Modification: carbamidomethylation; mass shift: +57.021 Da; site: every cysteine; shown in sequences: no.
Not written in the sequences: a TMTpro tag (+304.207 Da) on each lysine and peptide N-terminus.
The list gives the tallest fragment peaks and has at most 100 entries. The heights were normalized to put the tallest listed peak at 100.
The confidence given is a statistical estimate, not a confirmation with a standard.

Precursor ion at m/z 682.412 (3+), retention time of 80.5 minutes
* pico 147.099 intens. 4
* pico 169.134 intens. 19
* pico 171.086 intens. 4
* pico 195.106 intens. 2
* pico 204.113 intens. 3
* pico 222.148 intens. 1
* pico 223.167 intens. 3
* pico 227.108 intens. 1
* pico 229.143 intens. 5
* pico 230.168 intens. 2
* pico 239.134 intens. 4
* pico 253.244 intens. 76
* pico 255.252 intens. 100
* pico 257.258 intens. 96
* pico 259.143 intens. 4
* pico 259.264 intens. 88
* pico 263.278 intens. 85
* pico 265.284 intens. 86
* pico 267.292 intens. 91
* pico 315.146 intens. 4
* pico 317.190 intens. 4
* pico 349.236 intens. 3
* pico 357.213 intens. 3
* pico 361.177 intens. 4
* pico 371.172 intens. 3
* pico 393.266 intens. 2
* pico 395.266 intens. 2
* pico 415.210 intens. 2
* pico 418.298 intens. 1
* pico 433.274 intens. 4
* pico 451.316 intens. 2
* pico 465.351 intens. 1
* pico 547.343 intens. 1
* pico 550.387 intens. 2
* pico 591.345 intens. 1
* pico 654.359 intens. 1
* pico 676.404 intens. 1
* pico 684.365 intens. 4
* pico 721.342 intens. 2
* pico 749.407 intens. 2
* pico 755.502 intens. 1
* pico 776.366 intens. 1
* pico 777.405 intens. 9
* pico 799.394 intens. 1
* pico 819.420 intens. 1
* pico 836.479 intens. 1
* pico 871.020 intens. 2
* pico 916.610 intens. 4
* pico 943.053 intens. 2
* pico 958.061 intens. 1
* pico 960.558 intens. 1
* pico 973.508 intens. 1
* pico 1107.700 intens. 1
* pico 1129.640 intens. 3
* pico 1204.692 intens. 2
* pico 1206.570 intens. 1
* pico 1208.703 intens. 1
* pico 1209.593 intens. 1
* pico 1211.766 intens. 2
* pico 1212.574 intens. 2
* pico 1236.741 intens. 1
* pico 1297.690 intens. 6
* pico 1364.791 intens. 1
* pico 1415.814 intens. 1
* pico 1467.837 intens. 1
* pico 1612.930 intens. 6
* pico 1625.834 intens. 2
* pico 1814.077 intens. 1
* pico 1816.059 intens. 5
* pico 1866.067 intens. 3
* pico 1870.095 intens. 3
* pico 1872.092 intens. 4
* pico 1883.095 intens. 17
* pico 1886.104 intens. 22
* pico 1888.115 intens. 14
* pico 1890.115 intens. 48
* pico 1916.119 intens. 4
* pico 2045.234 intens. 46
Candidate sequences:
* QSEQPVRPVGLVK (90%)
Elemental formula: C79[13C]14H159N21[15N]4O25
Explained intensity: 8%
Cleavages seen: 6 of 12
Fragment ions:
2045.234 → prec
777.405 → b4
916.610 → y6
433.274 → b1
1129.640 → b7
550.387 → y2
451.316 → y1
749.407 → a4
973.508 → b6
676.404 → prec-18^3

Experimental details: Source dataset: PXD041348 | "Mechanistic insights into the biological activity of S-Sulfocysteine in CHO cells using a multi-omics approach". Organism of origin: Cricetulus griseus. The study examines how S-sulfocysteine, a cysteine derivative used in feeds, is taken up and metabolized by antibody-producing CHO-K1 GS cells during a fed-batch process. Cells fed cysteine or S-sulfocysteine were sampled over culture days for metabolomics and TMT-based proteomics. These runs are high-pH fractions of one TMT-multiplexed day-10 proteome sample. Sample details: run type: fraction series; strain: CHO-K1 GS; material: cells; extract: tryptic peptides, high pH reversed-phase fraction; fraction: fraction 3. The digesting enzyme was trypsin. Acquisition instrument: timsTOF Pro.